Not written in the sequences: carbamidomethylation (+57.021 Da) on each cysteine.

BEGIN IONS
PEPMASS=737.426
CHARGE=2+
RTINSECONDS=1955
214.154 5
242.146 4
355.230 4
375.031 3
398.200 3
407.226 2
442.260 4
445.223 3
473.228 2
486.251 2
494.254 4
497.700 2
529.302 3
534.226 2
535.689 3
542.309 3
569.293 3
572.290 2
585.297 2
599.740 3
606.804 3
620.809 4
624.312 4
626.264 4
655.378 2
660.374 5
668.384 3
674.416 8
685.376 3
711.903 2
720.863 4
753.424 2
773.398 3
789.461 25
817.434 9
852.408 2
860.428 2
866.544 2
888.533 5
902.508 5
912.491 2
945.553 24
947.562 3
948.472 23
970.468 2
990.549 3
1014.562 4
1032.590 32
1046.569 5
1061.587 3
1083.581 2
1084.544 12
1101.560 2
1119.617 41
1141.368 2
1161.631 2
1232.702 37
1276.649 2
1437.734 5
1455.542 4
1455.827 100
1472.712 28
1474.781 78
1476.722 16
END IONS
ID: QILSSGVDSTLLIK [0.99]
PTMs: none
Elemental formula: C65H116N16O22
Calculated mass: 1472.8450 Da
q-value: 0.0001
Source protein: Catalase-peroxidase (katG, A0A9W4U6S2)
Position in protein: 473-486
Peaks accounted for:
mz,ion
1119.62,y11+
1232.70,y12+
1032.59,y10+
789.46,y7+
945.55,y9+
1084.54,b11-NH3+
214.15,a2+
888.53,y8+
242.15,b2+
1014.56,y10-H2O+
355.23,b3+
442.26,b4+
529.30,b5+
569.29,b6-NH3+
685.38,b7+
1083.58,b11-H2O+
970.47,b10-H2O+
1101.56,b11+

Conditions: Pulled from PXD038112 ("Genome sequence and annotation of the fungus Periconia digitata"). Sample organism: Periconia digitata. Conditions of this sample: strain: Y3 (CNCM I-4278); material: mycelium. The digesting enzyme was trypsin. MS/MS acquired on timsTOF Pro.